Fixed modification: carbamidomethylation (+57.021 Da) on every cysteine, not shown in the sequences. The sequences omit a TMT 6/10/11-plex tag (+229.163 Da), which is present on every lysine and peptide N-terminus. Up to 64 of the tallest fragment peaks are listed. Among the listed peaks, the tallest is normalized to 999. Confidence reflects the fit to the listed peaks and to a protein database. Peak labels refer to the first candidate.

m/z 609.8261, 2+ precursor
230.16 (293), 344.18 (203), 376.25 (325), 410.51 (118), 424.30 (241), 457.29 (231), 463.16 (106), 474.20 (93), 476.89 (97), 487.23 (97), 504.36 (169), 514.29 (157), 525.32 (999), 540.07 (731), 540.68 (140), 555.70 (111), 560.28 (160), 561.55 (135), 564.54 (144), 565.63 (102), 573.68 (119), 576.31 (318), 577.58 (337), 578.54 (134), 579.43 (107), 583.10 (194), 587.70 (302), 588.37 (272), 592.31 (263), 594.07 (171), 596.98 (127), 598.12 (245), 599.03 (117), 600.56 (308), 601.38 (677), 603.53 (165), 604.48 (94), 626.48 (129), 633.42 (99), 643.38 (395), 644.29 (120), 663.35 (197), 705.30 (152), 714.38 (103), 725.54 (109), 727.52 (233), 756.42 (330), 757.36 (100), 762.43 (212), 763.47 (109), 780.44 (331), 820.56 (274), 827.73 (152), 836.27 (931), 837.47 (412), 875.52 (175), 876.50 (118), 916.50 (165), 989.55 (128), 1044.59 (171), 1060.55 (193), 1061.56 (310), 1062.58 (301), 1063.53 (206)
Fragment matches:
m/z 463.16: y3
m/z 576.31: y4
m/z 705.30: y5
m/z 762.43: y6
m/z 875.52: y7
m/z 344.18: b1
m/z 457.29: b2
m/z 514.29: b3
m/z 643.38: b4
m/z 756.42: b5
m/z 916.50: b6
m/z 1044.59: b7
m/z 600.56: p-18(2+)
m/z 644.29: b4 iso1
m/z 757.36: b5 iso1
m/z 763.47: y6 iso1
m/z 876.50: y7 iso1
Candidates, best first:
1) NLGELCQR | confident
PTMs: only the fixed ones
Chemical formula: C47[13C]4H88N15[15N]O16S
Calculated monoisotopic mass: 1217.6389 Da
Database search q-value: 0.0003
Measured neutral mass: 1217.638 Da

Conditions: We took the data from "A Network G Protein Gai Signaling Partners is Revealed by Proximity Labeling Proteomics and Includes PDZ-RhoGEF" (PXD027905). The biological source of the sample is Homo sapiens. The study used BioID2 proximity labeling in intact cells to find proteins that selectively interact with the GTP-bound (active) form of Gαi1. Biotinylated proteins from cells expressing BioID2-tagged Gαi1 constructs, including a constitutively active mutant, were compared by TMT 10-plex quantitative proteomics. All conditions are multiplexed in one pooled, fractionated sample. Proteolysis was carried out with trypsin. Spectra from Orbitrap Fusion, fragmentation method CID. Low-resolution MS/MS; allow 0.5 m/z on fragment masses.